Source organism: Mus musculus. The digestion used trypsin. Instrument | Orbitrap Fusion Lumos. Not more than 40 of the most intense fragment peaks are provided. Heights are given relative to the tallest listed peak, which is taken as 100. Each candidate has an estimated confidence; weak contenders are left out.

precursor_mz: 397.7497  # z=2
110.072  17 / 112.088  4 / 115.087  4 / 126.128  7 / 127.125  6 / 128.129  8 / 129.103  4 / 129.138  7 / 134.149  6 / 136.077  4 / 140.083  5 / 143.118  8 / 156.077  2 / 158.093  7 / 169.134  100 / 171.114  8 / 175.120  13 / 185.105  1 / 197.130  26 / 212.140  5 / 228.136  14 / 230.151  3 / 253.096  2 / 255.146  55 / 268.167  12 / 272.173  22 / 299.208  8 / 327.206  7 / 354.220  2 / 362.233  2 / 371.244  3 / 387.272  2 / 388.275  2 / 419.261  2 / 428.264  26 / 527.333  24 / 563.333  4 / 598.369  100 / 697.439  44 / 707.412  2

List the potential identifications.
PVAVGVPR
Posterior probability: 99%

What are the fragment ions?
112.088 imm. R-17; 143.118 VA-28 internal; 158.093 y1-17; 169.134 a2; 171.114 VA internal; 175.120 y1; 197.130 b2; 228.136 AVG internal; 255.146 y2-17; 268.167 b3; 272.173 y2; 327.206 VAVG internal; 371.244 y3; 428.264 y4; 527.333 y5; 598.369 y6; 697.439 y7

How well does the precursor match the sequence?
+4.8 ppm, based on a calculated m/z of 397.7478.

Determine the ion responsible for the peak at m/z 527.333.
The peak at m/z 527.333 is the ion y5, which here means the last 5 residues (VGVPR), charge 1+.

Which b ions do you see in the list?
b2 and b3.

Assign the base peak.
At m/z 169.134: a2, corresponding to the first 2 residues (PV), charge 1+, minus CO.